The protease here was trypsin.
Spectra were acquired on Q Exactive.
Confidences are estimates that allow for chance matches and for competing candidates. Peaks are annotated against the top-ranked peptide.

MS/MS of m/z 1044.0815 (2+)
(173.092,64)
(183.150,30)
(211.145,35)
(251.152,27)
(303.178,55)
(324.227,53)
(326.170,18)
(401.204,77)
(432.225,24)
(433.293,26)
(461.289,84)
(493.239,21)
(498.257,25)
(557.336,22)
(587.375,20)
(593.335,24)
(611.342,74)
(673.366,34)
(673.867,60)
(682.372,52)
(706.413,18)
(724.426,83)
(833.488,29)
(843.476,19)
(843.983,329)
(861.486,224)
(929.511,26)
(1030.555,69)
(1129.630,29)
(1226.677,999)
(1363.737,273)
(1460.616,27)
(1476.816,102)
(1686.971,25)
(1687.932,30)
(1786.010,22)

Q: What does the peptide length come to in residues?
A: Number of residues: 20.

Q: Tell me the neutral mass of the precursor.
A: Result 2086.148 Da; calc: (m/z − 1.00728) × 2.

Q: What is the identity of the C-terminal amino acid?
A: Arginine, i.e. R.

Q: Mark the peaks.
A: 173.092 = b2+ | 183.150 = internal PI-CO | 211.145 = internal PI | 251.152 = internal LH | 303.178 = y3+ | 324.227 = internal PIL | 326.170 = internal LDP | 401.204 = b4+ | 432.225 = y4+ | 461.289 = internal PILH | 498.257 = b5+ | 593.335 = b6-H2O+ | 611.342 = b6+ | 673.366 = y13-H2O++ | 682.372 = y13++ | 706.413 = b7-H2O+ | 724.426 = b7+ | 833.488 = a8+ | 843.476 = b8-H2O+ | 843.983 = y16++ | 861.486 = b8+ | 929.511 = y9+ | 1030.555 = y10+ | 1129.630 = y11+ | 1226.677 = y12+ | 1363.737 = y13+ | 1476.816 = y14+ | 1686.971 = y16+

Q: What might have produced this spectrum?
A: {"TALDPILHPVTGEVIVEAGR": 0.99}

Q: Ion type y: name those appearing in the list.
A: y3, y4, y9, y10, y11, y12, y13, y14 and y16.

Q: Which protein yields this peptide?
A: DNA-directed RNA polymerase subunit beta' (rpoC, Q57CP9), residues 840 to 859.